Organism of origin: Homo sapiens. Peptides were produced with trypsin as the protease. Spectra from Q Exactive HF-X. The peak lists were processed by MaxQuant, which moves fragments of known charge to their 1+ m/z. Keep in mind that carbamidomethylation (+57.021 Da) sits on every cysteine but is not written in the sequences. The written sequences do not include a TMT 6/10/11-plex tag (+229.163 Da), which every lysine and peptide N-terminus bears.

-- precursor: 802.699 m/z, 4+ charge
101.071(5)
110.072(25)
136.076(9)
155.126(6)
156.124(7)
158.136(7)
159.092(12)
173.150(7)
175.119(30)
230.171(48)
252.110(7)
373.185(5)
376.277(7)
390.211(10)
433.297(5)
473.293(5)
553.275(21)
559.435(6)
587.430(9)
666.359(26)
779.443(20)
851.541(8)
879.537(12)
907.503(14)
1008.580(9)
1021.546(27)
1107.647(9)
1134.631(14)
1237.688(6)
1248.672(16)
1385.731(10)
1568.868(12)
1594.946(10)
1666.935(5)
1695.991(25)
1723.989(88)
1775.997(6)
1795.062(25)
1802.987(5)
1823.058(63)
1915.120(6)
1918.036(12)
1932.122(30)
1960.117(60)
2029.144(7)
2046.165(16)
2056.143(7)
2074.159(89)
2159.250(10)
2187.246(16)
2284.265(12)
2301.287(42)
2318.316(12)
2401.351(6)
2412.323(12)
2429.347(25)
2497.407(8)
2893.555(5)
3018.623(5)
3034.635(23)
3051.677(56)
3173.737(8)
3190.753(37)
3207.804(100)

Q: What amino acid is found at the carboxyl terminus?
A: R, that is, arginine.

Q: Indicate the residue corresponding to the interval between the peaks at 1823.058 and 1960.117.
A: The match is histidine (H): gap 137.059, residue mass 137.059.

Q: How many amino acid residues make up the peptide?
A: The peptide has 20 residues.

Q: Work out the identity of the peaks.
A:
y1 +R	175.119
y3 +SQ	390.211
y4 +Y	553.275
y5 +L	666.359
y6 +L	779.443
y7 +Q	907.503
y8 +N	1021.546
y9 +L	1134.631
y10 +N	1248.672
y11 +H	1385.731
b1 +K	587.430
b3 +YE	879.537
b4 +E	1008.580
b6 +TQ	1237.688
b7 +K	1594.946
b8 +E	1723.989
b9 +V	1823.058
b10 +H	1960.117
b11 +N	2074.159
b12 +L	2187.246
b13 +N	2301.287
b14 +Q	2429.347
y3-NH3	373.185
b11-H2O	2056.143
b13-NH3	2284.265
b14-NH3	2412.323
a1	559.435
a3	851.541
a8	1695.991
a9	1795.062
a10	1932.122
a11	2046.165
a12	2159.250
a14	2401.351
internal HN	252.110
immonium Q	101.071
immonium H	110.072
immonium Y	136.076
tag ion	230.171

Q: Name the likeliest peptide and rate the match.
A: KYEETQKEVHNLNQLLYSQR - 0.99